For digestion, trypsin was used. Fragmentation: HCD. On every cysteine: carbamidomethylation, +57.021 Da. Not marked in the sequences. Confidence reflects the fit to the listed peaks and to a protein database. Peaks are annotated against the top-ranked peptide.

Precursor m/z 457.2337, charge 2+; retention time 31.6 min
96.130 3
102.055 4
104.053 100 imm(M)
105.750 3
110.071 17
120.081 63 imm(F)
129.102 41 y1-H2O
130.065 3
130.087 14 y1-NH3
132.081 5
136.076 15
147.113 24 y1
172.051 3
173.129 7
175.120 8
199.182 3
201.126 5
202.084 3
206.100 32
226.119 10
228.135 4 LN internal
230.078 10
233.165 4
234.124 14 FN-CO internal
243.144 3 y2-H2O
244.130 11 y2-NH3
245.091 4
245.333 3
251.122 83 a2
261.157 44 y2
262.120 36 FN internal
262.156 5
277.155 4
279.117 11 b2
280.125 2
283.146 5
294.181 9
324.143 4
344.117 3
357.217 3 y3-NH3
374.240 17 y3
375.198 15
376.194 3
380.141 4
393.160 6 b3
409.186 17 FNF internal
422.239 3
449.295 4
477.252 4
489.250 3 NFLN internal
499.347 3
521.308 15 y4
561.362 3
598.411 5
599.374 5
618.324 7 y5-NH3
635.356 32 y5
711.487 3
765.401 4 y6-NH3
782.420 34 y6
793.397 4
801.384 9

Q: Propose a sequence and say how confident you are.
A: MFNFLNK
Confidence: confident

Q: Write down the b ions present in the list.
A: b2 and b3.

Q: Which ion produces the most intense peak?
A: m/z 104.053 corresponds to imm(M), i.e. the immonium ion of methionine.

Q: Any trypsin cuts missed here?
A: The peptide contains none.